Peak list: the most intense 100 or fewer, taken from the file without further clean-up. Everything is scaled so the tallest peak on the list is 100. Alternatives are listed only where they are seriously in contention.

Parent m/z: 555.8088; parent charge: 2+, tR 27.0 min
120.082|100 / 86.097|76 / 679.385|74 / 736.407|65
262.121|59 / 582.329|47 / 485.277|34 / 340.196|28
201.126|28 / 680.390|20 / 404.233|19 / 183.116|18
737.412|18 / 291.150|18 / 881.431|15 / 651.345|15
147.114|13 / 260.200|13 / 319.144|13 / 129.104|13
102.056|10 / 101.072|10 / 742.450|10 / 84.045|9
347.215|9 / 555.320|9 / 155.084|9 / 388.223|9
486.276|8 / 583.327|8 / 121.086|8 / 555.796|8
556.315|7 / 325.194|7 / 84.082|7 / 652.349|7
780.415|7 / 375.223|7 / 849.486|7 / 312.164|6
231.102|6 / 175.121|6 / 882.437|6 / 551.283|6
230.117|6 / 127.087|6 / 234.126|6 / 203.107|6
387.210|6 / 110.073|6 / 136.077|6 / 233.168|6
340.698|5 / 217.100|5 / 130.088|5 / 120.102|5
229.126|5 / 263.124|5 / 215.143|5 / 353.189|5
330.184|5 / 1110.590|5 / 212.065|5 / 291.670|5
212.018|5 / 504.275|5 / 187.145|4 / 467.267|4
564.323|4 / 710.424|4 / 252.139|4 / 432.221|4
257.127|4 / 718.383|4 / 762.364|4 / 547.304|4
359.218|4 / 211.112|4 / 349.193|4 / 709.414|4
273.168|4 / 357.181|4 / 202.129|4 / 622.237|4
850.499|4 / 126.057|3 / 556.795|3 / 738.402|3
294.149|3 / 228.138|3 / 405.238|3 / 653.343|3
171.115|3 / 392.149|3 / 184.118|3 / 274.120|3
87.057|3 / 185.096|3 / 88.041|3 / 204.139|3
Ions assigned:
* 147.114 = y1 +K
* 204.139 = y2 +G
* 388.223 = y4 +PS
* 485.277 = y5 +P
* 582.329 = y6 +P
* 291.670 = y6 2+
* 679.385 = y7 +P
* 340.196 = y7 2+
* 736.407 = y8 +G
* 849.486 = y9 +L
* 262.121 = b3 +GGF
* 129.104 = y1-H2O
* 130.088 = y1-NH3
* 467.267 = y5-H2O
* 564.323 = y6-H2O
* 87.057 = a2
* 234.126 = a3
* 127.087 = GP-CO internal
* 155.084 = GP internal
* 171.115 = LG internal
* 185.096 = PS internal
* 252.139 = GPP internal
* 349.193 = GPPP internal
* 84.082 = K-NH3 immonium
* 86.097 = L/I immonium
* 120.082 = F immonium
* 121.086 = F immonium M+1
* 263.124 = b3 M+1
* 340.698 = y7 2+ M+1
* 486.276 = y5 M+1
* 583.327 = y6 M+1
* 680.390 = y7 M+1
* 737.412 = y8 M+1
Possible identities:
  GGFLGPPPPSGK [0.99]
Monoisotopic mass: 1109.5869 Da; Explained intensity: 60%; Backbone bonds with an ion: 8 of 11; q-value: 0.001; Protein: Calcium load-activated calcium channel (TMCO1, Q9UM00); Residues: 226-237; Neutral mass: 1109.603 Da; Cleavage: one end was not made by the enzyme; Residues the ladder does not order: G1-F3, P9-S10

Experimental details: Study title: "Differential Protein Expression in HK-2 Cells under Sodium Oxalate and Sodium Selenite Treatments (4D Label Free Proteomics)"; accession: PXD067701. The origin of the sample is Homo sapiens. Sample conditions: strain: HK-2; material: cells. The digesting enzyme was trypsin. The spectra come from Q Exactive, and fragmentation was by HCD.